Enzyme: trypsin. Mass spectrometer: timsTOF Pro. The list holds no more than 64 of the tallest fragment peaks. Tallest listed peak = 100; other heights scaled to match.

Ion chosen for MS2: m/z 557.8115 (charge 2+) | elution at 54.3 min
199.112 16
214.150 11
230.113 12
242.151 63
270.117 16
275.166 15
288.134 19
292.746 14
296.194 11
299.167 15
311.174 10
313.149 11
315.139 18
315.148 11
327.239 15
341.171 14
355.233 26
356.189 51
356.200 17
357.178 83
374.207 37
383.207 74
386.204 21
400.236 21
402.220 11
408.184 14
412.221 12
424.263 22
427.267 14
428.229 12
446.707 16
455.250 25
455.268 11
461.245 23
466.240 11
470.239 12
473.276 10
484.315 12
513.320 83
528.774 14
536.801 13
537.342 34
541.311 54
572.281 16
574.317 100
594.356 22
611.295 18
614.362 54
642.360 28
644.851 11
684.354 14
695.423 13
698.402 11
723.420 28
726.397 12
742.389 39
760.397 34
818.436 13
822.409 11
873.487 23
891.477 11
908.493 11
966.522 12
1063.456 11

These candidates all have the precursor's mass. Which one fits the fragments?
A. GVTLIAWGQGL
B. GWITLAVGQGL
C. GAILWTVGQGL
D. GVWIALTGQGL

GAILWTVGQGL, choice C. Match counts for b and y ions: 2 for A, 3 for B, 9 for C and 1 for D.

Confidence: 90%
Interpreted peaks: 242.151 is b3, 327.239 is a4, 355.233 is b4, 357.178 is y4-17, 374.207 is y4, 386.204 is internal TVGQ, 473.276 is y5, 513.320 is a5, 541.311 is b5, 574.317 is y6, 614.362 is a6, 642.360 is b6, 723.420 is b7-18, 742.389 is y7-18, 760.397 is y7, 873.487 is y8, 908.493 is b9-18, 966.522 is b10-17